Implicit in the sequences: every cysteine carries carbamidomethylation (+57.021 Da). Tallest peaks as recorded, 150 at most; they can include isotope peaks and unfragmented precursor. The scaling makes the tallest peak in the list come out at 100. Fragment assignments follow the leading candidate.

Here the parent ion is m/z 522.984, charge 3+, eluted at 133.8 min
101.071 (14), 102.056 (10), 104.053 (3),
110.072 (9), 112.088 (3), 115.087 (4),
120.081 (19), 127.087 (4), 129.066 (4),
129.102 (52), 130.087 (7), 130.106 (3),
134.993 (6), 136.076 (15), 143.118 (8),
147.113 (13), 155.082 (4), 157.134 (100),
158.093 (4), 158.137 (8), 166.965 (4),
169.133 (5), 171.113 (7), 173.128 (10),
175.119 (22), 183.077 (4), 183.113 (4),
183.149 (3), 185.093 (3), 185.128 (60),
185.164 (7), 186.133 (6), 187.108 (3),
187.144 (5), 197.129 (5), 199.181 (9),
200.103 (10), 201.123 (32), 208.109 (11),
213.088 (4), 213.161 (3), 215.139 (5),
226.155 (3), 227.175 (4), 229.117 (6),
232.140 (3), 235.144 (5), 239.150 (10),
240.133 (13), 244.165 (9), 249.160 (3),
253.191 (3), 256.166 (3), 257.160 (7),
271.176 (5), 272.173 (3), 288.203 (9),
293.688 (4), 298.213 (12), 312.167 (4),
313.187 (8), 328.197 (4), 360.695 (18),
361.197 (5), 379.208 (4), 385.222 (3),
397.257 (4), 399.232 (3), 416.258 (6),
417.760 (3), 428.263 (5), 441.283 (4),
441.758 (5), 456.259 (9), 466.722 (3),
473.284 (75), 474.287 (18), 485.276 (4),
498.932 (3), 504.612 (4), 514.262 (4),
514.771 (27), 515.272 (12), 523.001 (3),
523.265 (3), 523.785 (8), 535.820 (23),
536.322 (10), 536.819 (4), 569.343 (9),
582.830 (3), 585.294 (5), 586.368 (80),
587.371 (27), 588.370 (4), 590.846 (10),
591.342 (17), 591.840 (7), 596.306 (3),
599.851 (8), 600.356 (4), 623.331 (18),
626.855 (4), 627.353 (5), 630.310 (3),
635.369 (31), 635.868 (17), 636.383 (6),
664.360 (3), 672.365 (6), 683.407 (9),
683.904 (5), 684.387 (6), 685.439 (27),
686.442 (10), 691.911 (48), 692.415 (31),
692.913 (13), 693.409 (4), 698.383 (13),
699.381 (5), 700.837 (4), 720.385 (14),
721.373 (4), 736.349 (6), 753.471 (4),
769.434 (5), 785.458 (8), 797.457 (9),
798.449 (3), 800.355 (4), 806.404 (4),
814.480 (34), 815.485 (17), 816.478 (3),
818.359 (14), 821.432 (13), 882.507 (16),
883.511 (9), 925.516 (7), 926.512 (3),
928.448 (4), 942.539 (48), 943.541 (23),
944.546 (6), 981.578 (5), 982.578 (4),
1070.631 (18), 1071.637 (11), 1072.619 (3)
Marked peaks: 157.134 -> a2 | 586.368 -> y5 | 473.284 -> y4 | 185.128 -> b2 | 691.911 -> y12++ | 942.539 -> y8 | 814.480 -> y7 | 201.123 -> EV-CO internal | 692.415 -> y12++ 13C | 635.369 -> y11++ | 587.371 -> y5 13C | 685.439 -> y6 | 943.541 -> y8 13C | 535.820 -> y9++ | 175.119 -> y1 | 1070.631 -> y9 | 474.287 -> y4 13C | 635.868 -> y11++ 13C | 591.342 -> y10-NH3++ | 815.485 -> y7 13C | 882.507 -> b8 | 101.071 -> immonium Q | 692.913 -> y12++ 13C2 | 298.213 -> b3 | 1071.637 -> y9 13C | 102.056 -> immonium E | 200.103 -> AQ internal | 536.322 -> y9++ 13C | 590.846 -> y10-H2O++ | 686.442 -> y6 13C | 883.511 -> b8 13C | 456.259 -> y4-NH3 | 797.457 -> y7-NH3 | 569.343 -> y5-NH3 | 199.181 -> LL-CO internal | 288.203 -> y2 | 158.137 -> a2 13C | 313.187 -> LAQ internal | 599.851 -> y10++ | 143.118 -> LG-CO internal | 185.164 -> VL-CO internal | 591.840 -> y10-NH3++ 13C | 171.113 -> LG internal | 925.516 -> y8-NH3 | 257.160 -> QK internal | 229.117 -> EV internal | 944.546 -> y8 13C2 | 186.133 -> b2 13C | 416.258 -> y3 | 627.353 -> y11-NH3++ 13C | 271.176 -> y2-NH3 | 441.758 -> b8++ | 981.578 -> b9 | 227.175 -> LL internal | 600.356 -> y10++ 13C | 514.262 -> QKQE internal | 753.471 -> b7 | 982.578 -> b9 13C | 293.688 -> y5++ | 485.276 -> KQEV internal | 693.409 -> y12++ 13C3 | 588.370 -> y5 13C2 | 441.283 -> LAQK internal | 158.093 -> y1-NH3 | 328.197 -> AQK internal | 626.855 -> y11-NH3++ | 536.819 -> y9++ 13C2 | 385.222 -> QKQ internal | 926.512 -> y8-NH3 13C | 213.161 -> VL internal | 399.232 -> y3-NH3 | 112.088 -> immonium R-NH3
Peptide call: ALLAQKQEVLGQLR, almost certain
Elemental formula: C69H123N21O20
Monoisotopic mass: 1565.9253 Da
Backbone bonds with an ion: 12 of 13
Species: Homo sapiens
Residues the ladder does not order: A1-L2

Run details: The material is from Homo sapiens. Sample conditions: strain: HCC1937; material: cells; extract: HLA class I bound peptides (immunoprecipitation); method: Q Exactive. Fragmentation used: HCD.